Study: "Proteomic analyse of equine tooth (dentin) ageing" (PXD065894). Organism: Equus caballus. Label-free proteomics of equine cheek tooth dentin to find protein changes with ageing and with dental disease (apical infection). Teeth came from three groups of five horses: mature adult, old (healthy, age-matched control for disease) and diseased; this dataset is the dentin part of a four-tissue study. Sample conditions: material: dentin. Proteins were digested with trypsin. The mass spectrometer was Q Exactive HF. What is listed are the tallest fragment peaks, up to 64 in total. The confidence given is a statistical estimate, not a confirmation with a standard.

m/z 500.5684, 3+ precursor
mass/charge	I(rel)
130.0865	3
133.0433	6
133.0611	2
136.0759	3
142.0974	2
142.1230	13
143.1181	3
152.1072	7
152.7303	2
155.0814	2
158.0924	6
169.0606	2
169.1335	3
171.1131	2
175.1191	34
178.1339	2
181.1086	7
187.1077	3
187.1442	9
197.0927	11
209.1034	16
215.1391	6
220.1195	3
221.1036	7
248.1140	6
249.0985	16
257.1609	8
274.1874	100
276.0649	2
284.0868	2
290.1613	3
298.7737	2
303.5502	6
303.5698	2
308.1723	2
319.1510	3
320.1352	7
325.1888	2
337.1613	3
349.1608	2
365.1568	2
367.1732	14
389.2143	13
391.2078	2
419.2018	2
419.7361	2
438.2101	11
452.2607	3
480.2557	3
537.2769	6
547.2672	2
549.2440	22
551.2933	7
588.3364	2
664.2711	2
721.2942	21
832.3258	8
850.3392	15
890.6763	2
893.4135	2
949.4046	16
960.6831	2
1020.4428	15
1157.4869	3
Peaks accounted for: 175.1191 is y1 +R | 274.1874 is y2 +V | 389.2143 is y3 +D | 549.2440 is y4 +C[Carbamidomethyl] | 664.2711 is y5 +D | 721.2942 is y6 +G | 850.3392 is y7 +E | 949.4046 is y8 +V | 1020.4428 is y9 +A | 215.1391 is b2 +LT | 480.2557 is b4 +QH | 551.2933 is b5 +A | 158.0924 is y1-NH3 | 257.1609 is y2-NH3 | 832.3258 is y7-H2O | 325.1888 is b3-H2O | 187.1442 is a2 | 452.2607 is a4 | 143.1181 is int. AV-CO | 171.1131 is int. AV | 181.1086 is int. HA-CO | 209.1034 is int. HA | 276.0649 is int. DC[Carbamidomethyl] | 308.1723 is int. HAV | 337.1613 is int. QHA | 349.1608 is int. TQH-H2O | 367.1732 is int. TQH | 438.2101 is int. TQHA | 133.0433 is Imm-C(cam)
Best match: LTQHAVEGDC[Carbamidomethyl]DVR - very strong, 99%
Chemical formula: C60H98N20O23S
Explained intensity: 72%
Bond coverage: 10 of 12
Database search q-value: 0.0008
From protein: Alpha-2-HS-glycoprotein (AHSG, A0A5F5Q0V8)
Position in protein: 104-116
Protein's organism: Equus caballus
Neutral mass: 1498.683 Da
Order not fixed by the main ion series: L1-T2, Q3-H4